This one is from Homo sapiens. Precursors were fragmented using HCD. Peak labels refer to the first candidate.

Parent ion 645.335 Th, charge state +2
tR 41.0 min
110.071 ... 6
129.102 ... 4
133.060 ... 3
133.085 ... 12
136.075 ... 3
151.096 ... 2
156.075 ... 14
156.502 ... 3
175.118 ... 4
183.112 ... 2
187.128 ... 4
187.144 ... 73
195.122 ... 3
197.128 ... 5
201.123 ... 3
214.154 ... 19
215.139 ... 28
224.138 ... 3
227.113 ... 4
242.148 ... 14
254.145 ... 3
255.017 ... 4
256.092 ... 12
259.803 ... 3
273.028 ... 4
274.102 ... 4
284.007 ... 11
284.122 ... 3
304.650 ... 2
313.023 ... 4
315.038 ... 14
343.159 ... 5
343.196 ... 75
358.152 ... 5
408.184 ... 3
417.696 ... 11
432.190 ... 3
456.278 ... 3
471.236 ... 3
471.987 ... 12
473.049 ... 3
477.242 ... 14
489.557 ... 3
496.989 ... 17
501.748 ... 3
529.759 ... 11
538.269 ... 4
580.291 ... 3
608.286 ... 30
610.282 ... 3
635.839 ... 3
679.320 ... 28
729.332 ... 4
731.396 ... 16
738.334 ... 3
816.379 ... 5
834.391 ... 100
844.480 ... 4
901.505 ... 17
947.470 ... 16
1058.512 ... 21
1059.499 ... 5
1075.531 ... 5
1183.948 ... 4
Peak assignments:
110.071	imm. H
156.075	y1
187.144	a2
197.128	b2-H2O
214.154	IQ-CO internal
215.139	b2
227.113	y2
242.148	IQ internal
304.650	y5²⁺
343.196	b3
358.152	y3
417.696	y7²⁺
456.278	b4
471.236	y4
477.242	IPEH internal
529.759	y9-NH3²⁺
538.269	y9²⁺
608.286	y5
679.320	PEHLMA internal
816.379	y7-H2O
834.391	y7
947.470	y8
1058.512	y9-NH3
1075.531	y9
Top hit: TIQIPEHLMAH
Est. probability: 99%
Calculated mass: 1288.6598 Da | Matched intensity: 69% | Organism: Homo sapiens